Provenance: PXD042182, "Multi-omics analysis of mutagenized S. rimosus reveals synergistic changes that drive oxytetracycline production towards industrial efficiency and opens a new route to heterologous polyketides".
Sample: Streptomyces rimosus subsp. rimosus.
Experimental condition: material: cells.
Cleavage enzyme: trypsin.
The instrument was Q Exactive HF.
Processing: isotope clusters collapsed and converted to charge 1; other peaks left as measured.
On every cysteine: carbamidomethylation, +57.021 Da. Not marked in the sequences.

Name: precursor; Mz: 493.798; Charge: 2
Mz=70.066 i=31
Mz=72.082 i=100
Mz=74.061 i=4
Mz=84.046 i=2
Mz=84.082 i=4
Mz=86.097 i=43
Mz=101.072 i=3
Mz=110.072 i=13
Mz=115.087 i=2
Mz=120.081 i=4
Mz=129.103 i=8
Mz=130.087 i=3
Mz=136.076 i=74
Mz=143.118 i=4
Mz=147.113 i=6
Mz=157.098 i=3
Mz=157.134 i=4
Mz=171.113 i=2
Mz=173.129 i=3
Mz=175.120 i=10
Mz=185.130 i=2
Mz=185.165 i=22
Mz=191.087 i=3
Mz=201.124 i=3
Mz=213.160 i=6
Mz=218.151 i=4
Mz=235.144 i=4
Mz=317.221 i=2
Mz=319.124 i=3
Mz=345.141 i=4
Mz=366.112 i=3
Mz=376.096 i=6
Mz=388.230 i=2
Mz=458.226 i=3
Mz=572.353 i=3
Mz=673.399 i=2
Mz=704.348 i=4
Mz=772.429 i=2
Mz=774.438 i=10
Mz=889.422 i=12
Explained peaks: 72.082: imm(V), 74.061: imm(T), 84.046: imm(E-18), 84.082: imm(K-17), 86.097: imm(L/I), 129.103: y1-18, 130.087: y1-17, 143.118: internal VA-28, 147.113: y1, 171.113: internal VA, 185.165: a2, 201.124: y2-17, 213.160: b2, 218.151: y2, 317.221: y3, 345.141: internal TNE, 458.226: internal TNEL, 774.438: y7
Proposed peptide: LVTNELVAK (confidence 0.99)
Mods: none
Formula: C44H79N11O14
Source protein: Alanine dehydrogenase (ald2, A0ABY3Z976)
Protein positions: 249-257
Organism: Streptomyces rimosus
Measured neutral mass: 985.581 Da
Order not shown by the fragments: L1-V2, T3-L6